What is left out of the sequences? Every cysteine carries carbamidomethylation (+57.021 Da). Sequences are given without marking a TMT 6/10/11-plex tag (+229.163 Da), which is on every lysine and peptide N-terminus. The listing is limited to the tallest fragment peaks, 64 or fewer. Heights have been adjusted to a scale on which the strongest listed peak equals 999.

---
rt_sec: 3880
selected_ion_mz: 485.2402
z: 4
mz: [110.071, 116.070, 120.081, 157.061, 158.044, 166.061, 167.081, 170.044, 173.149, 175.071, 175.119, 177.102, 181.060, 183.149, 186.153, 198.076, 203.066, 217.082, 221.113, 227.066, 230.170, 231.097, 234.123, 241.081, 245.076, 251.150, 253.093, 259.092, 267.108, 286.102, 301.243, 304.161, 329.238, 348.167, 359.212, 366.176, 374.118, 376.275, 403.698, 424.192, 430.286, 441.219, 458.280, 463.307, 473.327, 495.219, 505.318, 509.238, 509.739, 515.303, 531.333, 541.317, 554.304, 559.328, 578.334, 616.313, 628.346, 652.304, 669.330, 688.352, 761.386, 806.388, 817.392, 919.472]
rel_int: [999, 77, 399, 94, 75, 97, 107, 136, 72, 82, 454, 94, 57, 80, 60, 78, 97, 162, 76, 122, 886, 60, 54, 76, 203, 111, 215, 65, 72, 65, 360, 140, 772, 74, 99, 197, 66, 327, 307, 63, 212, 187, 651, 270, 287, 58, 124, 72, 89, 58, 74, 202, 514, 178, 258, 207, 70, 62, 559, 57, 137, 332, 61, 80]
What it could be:
1. VETSDEEIHDLHQ[Deamidated]R (99%)
Theoretical neutral mass: 1936.9329 Da; Precursor error: -0.6 ppm; Matched intensity: 72%; Bond coverage: 11 of 13; Taxon: Homo sapiens; Measured neutral mass: 1936.932 Da
Labelled peaks: {"110.071": "Imm-H", "175.071": "internal-SD-CO", "175.119": "y1", "203.066": "internal-SD", "217.082": "internal-DE-CO", "221.113": "y3^2", "227.066": "internal-DE-H2O", "230.170": "cleaved tag", "231.097": "internal-ET", "241.081": "internal-EE-H2O", "245.076": "internal-DE", "251.150": "internal-IH", "253.093": "internal-HD", "259.092": "internal-EE", "267.108": "internal-HQ[Deamidated]", "301.243": "a1", "304.161": "y2", "329.238": "b1", "366.176": "internal-IHD", "374.118": "internal-DEE", "403.698": "y6^2", "424.192": "y3-NH3", "430.286": "a2", "441.219": "y3", "458.280": "b2", "495.219": "internal-EIHD", "509.238": "internal-EEIH", "531.333": "a3", "541.317": "b3-H2O", "554.304": "y4", "559.328": "b3", "628.346": "b4-H2O", "652.304": "y5-NH3", "669.330": "y5", "761.386": "b5", "806.388": "y6", "919.472": "y7"}

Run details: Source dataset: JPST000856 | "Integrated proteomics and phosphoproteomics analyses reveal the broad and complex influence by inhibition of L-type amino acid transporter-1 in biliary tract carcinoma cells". The analysed material came from Homo sapiens. Recorded for this sample: strain: HuCCT1; material: biliary tract cancer cells; extract: whole proteome. Cleaved with trypsin. The peptides were measured on Q Exactive.